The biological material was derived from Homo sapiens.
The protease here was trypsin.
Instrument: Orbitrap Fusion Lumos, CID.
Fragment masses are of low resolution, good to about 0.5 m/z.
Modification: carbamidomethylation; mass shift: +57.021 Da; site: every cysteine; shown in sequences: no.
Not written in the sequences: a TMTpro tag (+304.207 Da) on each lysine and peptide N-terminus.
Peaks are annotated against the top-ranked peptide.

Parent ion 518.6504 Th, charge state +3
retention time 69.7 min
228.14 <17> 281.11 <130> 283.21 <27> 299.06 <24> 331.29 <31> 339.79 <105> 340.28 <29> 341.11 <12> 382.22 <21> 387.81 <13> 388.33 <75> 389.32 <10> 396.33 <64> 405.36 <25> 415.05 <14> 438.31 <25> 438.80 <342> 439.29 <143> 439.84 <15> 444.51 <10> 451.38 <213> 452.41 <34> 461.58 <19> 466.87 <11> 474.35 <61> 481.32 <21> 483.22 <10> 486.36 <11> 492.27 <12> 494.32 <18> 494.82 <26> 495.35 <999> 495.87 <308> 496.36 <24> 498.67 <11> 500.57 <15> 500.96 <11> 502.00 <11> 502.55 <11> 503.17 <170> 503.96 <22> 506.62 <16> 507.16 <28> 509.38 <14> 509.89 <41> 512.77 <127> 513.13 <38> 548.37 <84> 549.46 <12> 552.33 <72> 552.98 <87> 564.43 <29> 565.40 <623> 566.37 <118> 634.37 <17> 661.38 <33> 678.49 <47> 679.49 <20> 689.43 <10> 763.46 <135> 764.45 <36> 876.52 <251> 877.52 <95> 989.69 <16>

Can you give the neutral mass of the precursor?
1552.929 Da, from (m/z − 1.00728) × 3.

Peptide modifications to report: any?
Modifications to report: none.

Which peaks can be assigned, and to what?
451.38 is y(1), 565.40 is y(2), 283.21 is y(2)++, 678.49 is y(3), 339.79 is y(3)++, 396.33 is y(4)++, 763.46 is b(4), 382.22 is b(4)++, 876.52 is b(5), 438.80 is b(5)++, 495.35 is b(6)++, 548.37 is y(2)-NH3, 661.38 is y(3)-NH3, 512.77 is precursor-H2O+++, 452.41 is y(1) iso1, 549.46 is y(2)-NH3 iso1, 566.37 is y(2) iso1, 679.49 is y(3) iso1, 764.45 is b(4) iso1, 877.52 is b(5) iso1

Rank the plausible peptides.
ESIEIINK
Match probability: 0.99

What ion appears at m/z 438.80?
It is b(5)++ at m/z 438.80: the first 5 residues (ESIEI), charge 2+.

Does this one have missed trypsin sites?
No site was missed.

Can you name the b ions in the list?
b4, b5 and b6.